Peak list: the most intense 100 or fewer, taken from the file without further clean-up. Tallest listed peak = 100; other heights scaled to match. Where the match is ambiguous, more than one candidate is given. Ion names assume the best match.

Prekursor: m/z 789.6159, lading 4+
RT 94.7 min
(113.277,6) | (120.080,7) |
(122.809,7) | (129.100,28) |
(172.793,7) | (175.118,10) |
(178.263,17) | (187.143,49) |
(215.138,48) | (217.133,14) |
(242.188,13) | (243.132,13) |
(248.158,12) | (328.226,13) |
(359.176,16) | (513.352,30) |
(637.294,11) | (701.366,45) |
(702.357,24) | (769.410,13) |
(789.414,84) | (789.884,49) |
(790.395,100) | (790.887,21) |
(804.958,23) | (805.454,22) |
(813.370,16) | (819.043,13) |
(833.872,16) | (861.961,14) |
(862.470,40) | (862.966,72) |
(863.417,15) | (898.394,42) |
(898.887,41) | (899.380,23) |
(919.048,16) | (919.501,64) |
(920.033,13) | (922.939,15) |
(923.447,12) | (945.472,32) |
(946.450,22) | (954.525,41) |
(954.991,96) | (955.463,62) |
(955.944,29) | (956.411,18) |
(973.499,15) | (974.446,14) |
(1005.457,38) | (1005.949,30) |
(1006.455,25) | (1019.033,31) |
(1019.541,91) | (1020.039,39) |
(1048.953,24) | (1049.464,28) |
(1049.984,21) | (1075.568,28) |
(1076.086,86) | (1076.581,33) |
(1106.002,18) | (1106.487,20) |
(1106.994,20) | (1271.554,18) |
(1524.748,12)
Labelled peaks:
y2+: 248.158
y8+: 1005.457
y10+: 1271.554
y13++: 833.872
y14++: 898.394
y17++: 1048.953
y18++: 1106.002
y20+++: 819.043
b2+: 242.188
b6+: 701.366
b8+: 945.472
immonium F: 120.080
y8+ M+1: 1006.455
y17++ M+1: 1049.464
Best match: LKDWSAPFNSTIEM[+15.9949]TFHESQEFHETK
Probability: 90%
Elemental formula: C141H203N35O46S
Calculated mass: 3154.4342 Da
Precursor mass error: +0.1 ppm
Share of listed intensity explained: 17%
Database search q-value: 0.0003
Neutral mass: 3154.434 Da
Order not fixed by the main ion series: L1-K2, D3-A6, P7-F8, S10-I12, M14-F16, H17-E18, S19-E24, T25-K26

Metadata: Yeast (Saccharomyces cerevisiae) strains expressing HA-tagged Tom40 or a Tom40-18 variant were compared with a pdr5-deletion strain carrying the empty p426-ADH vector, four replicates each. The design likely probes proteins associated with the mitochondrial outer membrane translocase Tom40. Experimental condition: organism: Saccharomyces cerevisiae. Peptides were produced with trypsin as the protease. Fragmentation mode: HCD.